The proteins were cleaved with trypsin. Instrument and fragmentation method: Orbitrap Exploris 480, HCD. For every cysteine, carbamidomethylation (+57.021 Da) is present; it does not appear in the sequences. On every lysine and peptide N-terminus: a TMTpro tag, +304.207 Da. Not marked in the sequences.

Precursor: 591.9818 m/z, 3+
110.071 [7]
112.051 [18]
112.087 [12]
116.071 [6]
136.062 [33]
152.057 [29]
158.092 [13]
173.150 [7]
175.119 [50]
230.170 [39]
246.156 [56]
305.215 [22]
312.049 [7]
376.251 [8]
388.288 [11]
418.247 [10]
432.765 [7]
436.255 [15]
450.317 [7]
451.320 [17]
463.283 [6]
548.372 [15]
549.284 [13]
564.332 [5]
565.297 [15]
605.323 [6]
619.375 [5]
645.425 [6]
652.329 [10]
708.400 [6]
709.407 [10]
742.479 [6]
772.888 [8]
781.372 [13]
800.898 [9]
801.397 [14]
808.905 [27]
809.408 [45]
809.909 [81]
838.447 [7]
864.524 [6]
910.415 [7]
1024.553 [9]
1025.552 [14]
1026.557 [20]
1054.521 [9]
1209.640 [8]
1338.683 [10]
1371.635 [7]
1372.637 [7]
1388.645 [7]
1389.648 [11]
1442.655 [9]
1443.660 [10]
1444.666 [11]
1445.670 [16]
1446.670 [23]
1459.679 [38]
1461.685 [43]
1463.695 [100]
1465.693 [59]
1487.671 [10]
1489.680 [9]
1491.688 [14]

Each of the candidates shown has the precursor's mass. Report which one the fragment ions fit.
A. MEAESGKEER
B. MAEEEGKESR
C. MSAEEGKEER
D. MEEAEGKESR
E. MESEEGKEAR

Candidate E. How many b and y ions match? 6 for A, 3 for B, 3 for C, 6 for D and 12 for E.

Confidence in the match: 99%
Interpreted peaks: 112.087 imm. R-NH3, 158.092 y1-NH3, 175.119 y1, 246.156 y2, 305.215 cleaved tag, 432.765 y5²⁺, 436.255 b1, 565.297 b2, 605.323 y8²⁺, 652.329 b3, 781.372 b4, 864.524 y5, 910.415 b5, 1209.640 y8, 1338.683 y9